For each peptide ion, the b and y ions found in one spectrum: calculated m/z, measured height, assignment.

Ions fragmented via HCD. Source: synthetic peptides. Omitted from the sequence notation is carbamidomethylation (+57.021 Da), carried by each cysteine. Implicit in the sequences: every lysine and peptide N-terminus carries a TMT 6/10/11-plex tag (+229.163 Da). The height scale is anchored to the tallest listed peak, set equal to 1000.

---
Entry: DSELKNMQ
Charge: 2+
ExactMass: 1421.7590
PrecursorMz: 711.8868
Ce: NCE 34
peaks:
  - [147.076, 590, "y1"]
  - [278.117, 50, "y2"]
  - [345.197, 850, "b1"]
  - [432.229, 170, "b2"]
  - [516.310, 450, "b5++"]
  - [561.272, 630, "b3"]
  - [573.332, 1000, "b6++"]
  - [638.852, 750, "b7++"]
  - [674.356, 310, "b4"]
  - [749.418, 240, "y4"]
  - [862.502, 210, "y5"]
  - [991.544, 130, "y6"]
  - [1078.576, 290, "y7"]

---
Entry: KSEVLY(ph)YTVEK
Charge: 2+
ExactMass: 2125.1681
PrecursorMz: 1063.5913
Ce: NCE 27
peaks:
  - [376.276, 1000, "y1"]
  - [505.318, 770, "y2"]
  - [587.428, 780, "b1"]
  - [604.387, 250, "y3"]
  - [674.460, 170, "b2"]
  - [705.434, 280, "y4"]
  - [803.503, 440, "b3"]
  - [868.498, 210, "y5"]
  - [875.957, 120, "b10++"]
  - [902.571, 260, "b4"]
  - [1111.527, 190, "y6"]
  - [1224.611, 260, "y7"]
  - [1258.685, 170, "b6"]
  - [1323.680, 200, "y8"]
  - [1539.755, 360, "y10"]
  - [1621.864, 190, "b9"]
  - [1750.907, 310, "b10"]

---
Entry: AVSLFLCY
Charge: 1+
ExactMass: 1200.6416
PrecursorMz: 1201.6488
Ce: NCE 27
peaks:
  - [301.207, 70, "b1"]
  - [342.112, 60, "y2"]
  - [400.276, 250, "b2"]
  - [487.308, 270, "b3"]
  - [600.392, 540, "b4"]
  - [747.460, 1000, "b5"]
  - [860.544, 900, "b6"]
  - [1020.575, 540, "b7"]

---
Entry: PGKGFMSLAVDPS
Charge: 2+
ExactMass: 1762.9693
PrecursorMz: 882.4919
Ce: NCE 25
peaks:
  - [203.103, 60, "y2"]
  - [318.130, 30, "y3"]
  - [638.878, 30, "b8++"]
  - [674.397, 100, "b9++"]
  - [723.931, 190, "b10++"]
  - [781.444, 1000, "b11++"]
  - [829.971, 20, "b12++"]
  - [1561.881, 10, "b11"]

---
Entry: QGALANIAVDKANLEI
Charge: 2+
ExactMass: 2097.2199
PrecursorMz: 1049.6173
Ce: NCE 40
peaks:
  - [358.229, 550, "b1"]
  - [415.250, 470, "b2"]
  - [486.287, 1000, "b3"]
  - [599.371, 650, "b4"]
  - [670.409, 420, "b5"]
  - [770.467, 190, "b11++"]
  - [784.451, 770, "b6"]
  - [805.985, 90, "b12++"]
  - [863.007, 220, "b13++"]
  - [897.536, 320, "b7"]
  - [916.567, 280, "y6"]
  - [919.549, 50, "b14++"]
  - [968.573, 270, "b8"]
  - [984.070, 40, "b15++"]
  - [1031.593, 110, "y7"]
  - [1067.641, 110, "b9"]
  - [1130.662, 50, "y8"]
  - [1182.668, 230, "b10"]
  - [1201.699, 80, "y9"]
  - [1499.863, 20, "y12"]

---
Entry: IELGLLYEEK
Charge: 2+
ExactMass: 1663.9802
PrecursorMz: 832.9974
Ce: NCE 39
peaks:
  - [343.254, 580, "b1"]
  - [376.276, 560, "y1"]
  - [472.297, 1000, "b2"]
  - [505.318, 400, "y2"]
  - [585.381, 340, "b3"]
  - [634.361, 340, "y3"]
  - [642.402, 690, "b4"]
  - [755.486, 620, "b5"]
  - [797.424, 430, "y4"]
  - [868.570, 440, "b6"]
  - [910.508, 280, "y5"]
  - [1023.592, 110, "y6"]
  - [1031.634, 140, "b7"]
  - [1080.614, 290, "y7"]
  - [1160.676, 130, "b8"]
  - [1193.698, 180, "y8"]
  - [1289.719, 100, "b9"]
  - [1322.740, 190, "y9"]

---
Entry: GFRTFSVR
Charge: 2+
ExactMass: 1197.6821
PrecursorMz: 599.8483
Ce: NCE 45
peaks:
  - [175.119, 1000, "y1"]
  - [274.187, 80, "y2"]
  - [287.192, 170, "b1"]
  - [346.208, 30, "b4++"]
  - [361.219, 60, "y3"]
  - [419.742, 20, "b5++"]
  - [434.260, 150, "b2"]
  - [463.258, 40, "b6++"]
  - [508.288, 100, "y4"]
  - [512.792, 40, "b7++"]
  - [590.361, 50, "b3"]
  - [609.336, 130, "y5"]
  - [691.409, 10, "b4"]
  - [838.477, 40, "b5"]
  - [925.509, 60, "b6"]

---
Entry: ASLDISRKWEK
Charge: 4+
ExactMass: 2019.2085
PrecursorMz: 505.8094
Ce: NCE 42
peaks:
  - [301.207, 130, "b1"]
  - [376.276, 280, "y1"]
  - [388.239, 220, "b2"]
  - [431.268, 20, "y6+++"]
  - [468.962, 600, "y7+++"]
  - [486.787, 40, "b7++"]
  - [501.323, 160, "b3"]
  - [505.318, 410, "y2"]
  - [507.305, 20, "y8+++"]
  - [524.831, 220, "y4++"]
  - [544.999, 20, "y9+++"]
  - [548.987, 30, "b10+++"]
  - [574.010, 70, "y10+++"]
  - [616.350, 1000, "b4"]
  - [646.398, 10, "y6++"]
  - [691.398, 150, "y3"]
  - [702.940, 20, "y7++"]
  - [729.434, 30, "b5"]
  - [760.453, 30, "y8++"]
  - [816.466, 30, "b6"]
  - [860.512, 40, "y10++"]

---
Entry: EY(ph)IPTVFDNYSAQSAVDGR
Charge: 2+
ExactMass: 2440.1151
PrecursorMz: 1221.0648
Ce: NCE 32
peaks:
  - [175.119, 90, "y1"]
  - [232.140, 1000, "y2"]
  - [347.167, 120, "y3"]
  - [359.213, 250, "b1"]
  - [446.236, 60, "y4"]
  - [517.273, 60, "y5"]
  - [602.242, 440, "b2"]
  - [604.305, 130, "y6"]
  - [715.327, 930, "b3"]
  - [732.363, 80, "y7"]
  - [803.401, 80, "y8"]
  - [812.379, 40, "b4"]
  - [863.905, 30, "y16++"]
  - [890.433, 140, "y9"]
  - [913.427, 70, "b5"]
  - [1012.495, 130, "b6"]
  - [1053.496, 60, "y10"]
  - [1159.564, 90, "b7"]
  - [1167.539, 460, "y11"]
  - [1274.591, 260, "b8"]
  - [1282.566, 110, "y12"]
  - [1388.634, 40, "b9"]
  - [1429.634, 220, "y13"]
  - [1528.703, 60, "y14"]
  - [1551.697, 50, "b10"]
  - [1709.766, 70, "b12"]
  - [1726.803, 540, "y16"]
  - [1839.887, 30, "y17"]

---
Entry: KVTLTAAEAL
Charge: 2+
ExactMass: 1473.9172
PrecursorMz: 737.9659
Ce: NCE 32
peaks:
  - [132.102, 60, "y1"]
  - [203.139, 70, "y2"]
  - [501.342, 420, "b5++"]
  - [536.860, 600, "b6++"]
  - [572.379, 700, "b7++"]
  - [587.428, 50, "b1"]
  - [636.900, 1000, "b8++"]
  - [672.419, 370, "b9++"]
  - [686.497, 30, "b2"]
  - [787.544, 30, "b3"]
  - [900.628, 40, "b4"]
  - [1001.676, 40, "b5"]
  - [1072.713, 50, "b6"]
  - [1143.750, 40, "b7"]
  - [1272.793, 20, "b8"]

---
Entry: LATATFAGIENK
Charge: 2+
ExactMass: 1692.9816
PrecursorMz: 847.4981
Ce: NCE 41
peaks:
  - [343.254, 1000, "b1"]
  - [376.276, 420, "y1"]
  - [414.291, 780, "b2"]
  - [490.319, 510, "y2"]
  - [515.339, 690, "b3"]
  - [586.376, 520, "b4"]
  - [619.361, 380, "y3"]
  - [687.424, 520, "b5"]
  - [732.445, 100, "y4"]
  - [789.467, 340, "y5"]
  - [834.492, 230, "b6"]
  - [860.504, 250, "y6"]
  - [905.529, 240, "b7"]
  - [962.551, 330, "b8"]
  - [1007.572, 150, "y7"]
  - [1075.635, 70, "b9"]
  - [1108.620, 100, "y8"]
  - [1179.657, 50, "y9"]
  - [1204.677, 40, "b10"]
  - [1280.705, 50, "y10"]
  - [1318.720, 20, "b11"]
  - [1351.742, 40, "y11"]

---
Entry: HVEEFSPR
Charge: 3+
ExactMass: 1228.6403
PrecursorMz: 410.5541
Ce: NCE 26
peaks:
  - [175.119, 60, "y1"]
  - [184.118, 100, "b1++"]
  - [233.652, 100, "b2++"]
  - [253.640, 60, "y4++"]
  - [272.172, 190, "y2"]
  - [298.174, 490, "b3++"]
  - [359.204, 300, "y3"]
  - [362.695, 310, "b4++"]
  - [367.229, 1000, "b1"]
  - [436.229, 30, "b5++"]
  - [466.298, 300, "b2"]
  - [506.272, 490, "y4"]
  - [595.340, 130, "b3"]
  - [635.315, 580, "y5"]
  - [724.383, 120, "b4"]
  - [764.357, 300, "y6"]